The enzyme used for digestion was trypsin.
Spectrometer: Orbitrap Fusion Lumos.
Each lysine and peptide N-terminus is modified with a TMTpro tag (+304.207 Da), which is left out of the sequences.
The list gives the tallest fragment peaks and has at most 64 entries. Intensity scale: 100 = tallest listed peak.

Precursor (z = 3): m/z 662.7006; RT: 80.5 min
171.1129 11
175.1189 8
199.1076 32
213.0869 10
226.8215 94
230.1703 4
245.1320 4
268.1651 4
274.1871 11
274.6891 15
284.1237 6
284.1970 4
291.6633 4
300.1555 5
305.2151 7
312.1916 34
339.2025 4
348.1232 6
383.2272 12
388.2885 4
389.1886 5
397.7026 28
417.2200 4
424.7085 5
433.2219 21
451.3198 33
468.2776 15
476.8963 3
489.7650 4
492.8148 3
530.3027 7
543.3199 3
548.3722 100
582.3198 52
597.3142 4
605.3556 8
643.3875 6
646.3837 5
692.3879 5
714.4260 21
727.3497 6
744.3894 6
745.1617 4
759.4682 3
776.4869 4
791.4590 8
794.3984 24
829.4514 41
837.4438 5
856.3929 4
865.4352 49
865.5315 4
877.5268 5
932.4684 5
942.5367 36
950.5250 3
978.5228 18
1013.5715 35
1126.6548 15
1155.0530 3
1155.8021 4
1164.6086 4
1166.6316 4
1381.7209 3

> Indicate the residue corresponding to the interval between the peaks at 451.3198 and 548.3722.
It works out to 97.0524, which fits proline (P) (residue mass 97.0528).

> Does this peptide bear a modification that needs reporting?
No.

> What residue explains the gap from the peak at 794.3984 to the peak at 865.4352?
Gap: 71.0368 | Match: alanine (A) | Residue mass: 71.0371

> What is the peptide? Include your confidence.
YNPDALMTDLPK
Confidence: near certain

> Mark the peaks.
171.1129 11 unassigned
175.1189 8 unassigned
199.1076 32 unassigned
213.0869 10 unassigned
226.8215 94 unassigned
230.1703 4 unassigned
245.1320 4 unassigned
268.1651 4 unassigned
274.1871 11 unassigned
274.6891 15 y2 2+
284.1237 6 PDA internal
284.1970 4 unassigned
291.6633 4 unassigned
300.1555 5 DAL internal
305.2151 7 intact tag
312.1916 34 unassigned
339.2025 4 unassigned
348.1232 6 MTD internal
383.2272 12 unassigned
388.2885 4 unassigned
389.1886 5 unassigned
397.7026 28 unassigned
417.2200 4 unassigned
424.7085 5 unassigned
433.2219 21 unassigned
451.3198 33 y1
468.2776 15 b1
476.8963 3 unassigned
489.7650 4 unassigned
492.8148 3 unassigned
530.3027 7 unassigned
543.3199 3 unassigned
548.3722 100 y2
582.3198 52 b2
597.3142 4 unassigned
605.3556 8 unassigned
643.3875 6 unassigned
646.3837 5 unassigned
692.3879 5 unassigned
714.4260 21 unassigned
727.3497 6 unassigned
744.3894 6 unassigned
745.1617 4 unassigned
759.4682 3 unassigned
776.4869 4 y4
791.4590 8 unassigned
794.3984 24 b4
829.4514 41 unassigned
837.4438 5 a5
856.3929 4 unassigned
865.4352 49 b5
865.5315 4 unassigned
877.5268 5 y5
932.4684 5 unassigned
942.5367 36 unassigned
950.5250 3 a6
978.5228 18 b6
1013.5715 35 unassigned
1126.6548 15 unassigned
1155.0530 3 unassigned
1155.8021 4 unassigned
1164.6086 4 unassigned
1166.6316 4 unassigned
1381.7209 3 unassigned

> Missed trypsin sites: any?
Zero missed sites.

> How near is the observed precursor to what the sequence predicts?
The calculated value is m/z 662.7002, and the resulting error is +0.5 ppm.

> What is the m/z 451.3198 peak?
m/z 451.3198 is y1: the last residue (K), charge 1+.

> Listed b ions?
b1, b2, b4, b5 and b6.